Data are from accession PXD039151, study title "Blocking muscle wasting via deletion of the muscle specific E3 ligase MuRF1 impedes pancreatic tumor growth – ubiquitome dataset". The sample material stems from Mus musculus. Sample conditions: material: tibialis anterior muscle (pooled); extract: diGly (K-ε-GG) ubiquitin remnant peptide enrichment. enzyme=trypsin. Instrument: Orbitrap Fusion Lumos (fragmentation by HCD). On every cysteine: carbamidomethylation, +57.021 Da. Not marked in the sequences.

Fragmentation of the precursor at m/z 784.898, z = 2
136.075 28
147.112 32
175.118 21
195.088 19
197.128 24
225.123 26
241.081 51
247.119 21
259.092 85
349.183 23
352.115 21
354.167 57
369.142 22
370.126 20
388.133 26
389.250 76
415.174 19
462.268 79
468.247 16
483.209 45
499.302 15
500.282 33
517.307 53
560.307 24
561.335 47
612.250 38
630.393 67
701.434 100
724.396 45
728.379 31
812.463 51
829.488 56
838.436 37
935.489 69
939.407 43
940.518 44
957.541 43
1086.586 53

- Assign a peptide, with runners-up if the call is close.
  [Gln->pyro-Glu]-QLEEEQQALQK[GG]K
Estimated confidence: 0.98

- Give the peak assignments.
  701.434 = y5 | 259.092 = int. EE | 389.250 = y2 | 630.393 = y4 | 354.167 = b3 | 829.488 = y6 | 1086.586 = y8 | 517.307 = y3 | 241.081 = int. EE-H2O | 812.463 = y6-NH3 | 483.209 = b4 | 940.518 = y7-NH3 | 939.407 = b8 | 957.541 = y7 | 612.250 = b5 | 500.282 = y3-NH3 | 147.112 = y1 | 388.133 = int. EEE | 225.123 = b2 | 197.128 = a2 | 370.126 = int. EEE-H2O